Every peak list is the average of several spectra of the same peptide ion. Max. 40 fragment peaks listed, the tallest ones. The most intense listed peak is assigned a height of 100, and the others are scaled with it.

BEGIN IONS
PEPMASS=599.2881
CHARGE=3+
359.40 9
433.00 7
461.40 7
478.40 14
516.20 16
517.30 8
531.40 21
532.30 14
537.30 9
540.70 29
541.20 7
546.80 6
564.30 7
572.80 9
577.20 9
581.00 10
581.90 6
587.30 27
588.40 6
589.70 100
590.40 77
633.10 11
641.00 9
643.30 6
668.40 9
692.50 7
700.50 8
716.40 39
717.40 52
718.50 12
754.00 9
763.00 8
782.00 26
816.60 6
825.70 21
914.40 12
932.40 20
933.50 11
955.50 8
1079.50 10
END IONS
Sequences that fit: {"VGDPFAEDTFQGAQVSK": "99%"}
Modifications: none
Elemental formula: C79H118N20O28
Explained intensity: 57%
Cleavages seen: 10 of 16
Organism: Schizosaccharomyces pombe
Residues whose order the peaks leave open: V1-D3, P4-F5, D8-T9, Q11-G12, Q14-V15
Ions assigned: [(359.40, "y7++"), (433.00, "y8++"), (461.40, "y4"), (516.20, "b5"), (531.40, "b10-H2O++"), (532.30, "y5"), (540.70, "y10++ or b10++"), (587.30, "b6"), (588.40, "b6 iso1"), (633.10, "b12++"), (641.00, "y12++"), (668.40, "b13++"), (716.40, "b7"), (717.40, "y7"), (718.50, "y7 iso1"), (754.00, "y14-H2O++"), (763.00, "y14++"), (782.00, "b15++"), (816.60, "b16-H2O++"), (825.70, "b16++"), (914.40, "b9-H2O"), (932.40, "b9"), (933.50, "b9 iso1"), (1079.50, "b10")]

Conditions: Taxonomy: Schizosaccharomyces pombe. Fragmentation used: CID. Expect fragment mass errors of up to 0.5 m/z.